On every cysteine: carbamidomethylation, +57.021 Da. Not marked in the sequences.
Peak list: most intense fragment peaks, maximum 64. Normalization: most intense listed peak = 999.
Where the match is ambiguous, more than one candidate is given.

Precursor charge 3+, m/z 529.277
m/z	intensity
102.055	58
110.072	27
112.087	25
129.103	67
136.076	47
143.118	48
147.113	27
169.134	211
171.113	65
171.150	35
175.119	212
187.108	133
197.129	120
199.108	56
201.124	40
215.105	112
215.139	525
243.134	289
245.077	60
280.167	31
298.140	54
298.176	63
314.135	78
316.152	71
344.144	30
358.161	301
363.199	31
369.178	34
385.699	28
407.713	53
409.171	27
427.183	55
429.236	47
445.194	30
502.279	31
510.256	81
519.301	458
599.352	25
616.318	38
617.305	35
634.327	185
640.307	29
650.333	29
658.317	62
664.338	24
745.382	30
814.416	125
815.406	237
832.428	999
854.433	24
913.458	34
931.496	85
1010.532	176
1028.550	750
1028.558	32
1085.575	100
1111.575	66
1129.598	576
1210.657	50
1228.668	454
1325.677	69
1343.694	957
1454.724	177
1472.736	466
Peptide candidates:
* IEDVTPVPTDSTRR | 0.99
Modified residues: none
Chemical formula: C66H112N20O25
Theoretical neutral mass: 1584.8107 Da
Explained intensity: 91%
Backbone bonds with an ion: 10 of 13
Taxon: Trypanosoma brucei
Order not shown by the fragments: P8-T9, S11-R13
Interpreted peaks:
102.055	58	immonium E
110.072	27	n/a
112.087	25	immonium R-NH3
129.103	67	n/a
136.076	47	n/a
143.118	48	n/a
147.113	27	n/a
169.134	211	int PV-CO
171.113	65	int TP-CO
171.150	35	n/a
175.119	212	y1
187.108	133	int DV-CO
197.129	120	int PV
199.108	56	int TP
201.124	40	int VT
215.105	112	int DV
215.139	525	a2
243.134	289	b2
245.077	60	int ED
280.167	31	int VTP-H2O
298.140	54	int DVT-H2O
298.176	63	int VTP
314.135	78	int PTD
316.152	71	int DVT
344.144	30	int EDV
358.161	301	b3
363.199	31	n/a
369.178	34	n/a
385.699	28	n/a
407.713	53	y7-H2O(2+)
409.171	27	n/a
427.183	55	n/a
429.236	47	n/a
445.194	30	int EDVT
502.279	31	y4-NH3
510.256	81	int PVPTD
519.301	458	y4
599.352	25	n/a
616.318	38	y5-H2O
617.305	35	y5-NH3
634.327	185	y5
640.307	29	n/a
650.333	29	n/a
658.317	62	int PTDSTR
664.338	24	n/a
745.382	30	n/a
814.416	125	y7-H2O
815.406	237	y7-NH3
832.428	999	y7
854.433	24	n/a
913.458	34	n/a
931.496	85	y8
1010.532	176	y9-H2O
1028.550	750	y9
1028.558	32	n/a
1085.575	100	n/a
1111.575	66	n/a
1129.598	576	y10
1210.657	50	y11-H2O
1228.668	454	y11
1325.677	69	y12-H2O
1343.694	957	y12
1454.724	177	y13-H2O
1472.736	466	y13

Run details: The sample derives from Trypanosoma brucei. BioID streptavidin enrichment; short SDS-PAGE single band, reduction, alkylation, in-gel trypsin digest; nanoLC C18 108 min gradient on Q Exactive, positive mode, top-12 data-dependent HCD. Conditions of this sample: material: cells; time: bloodstream form. Protein digestion was performed with trypsin. Tandem mass spectra were obtained on Q Exactive. The peak lists were processed by MaxQuant, which moves fragments of known charge to their 1+ m/z.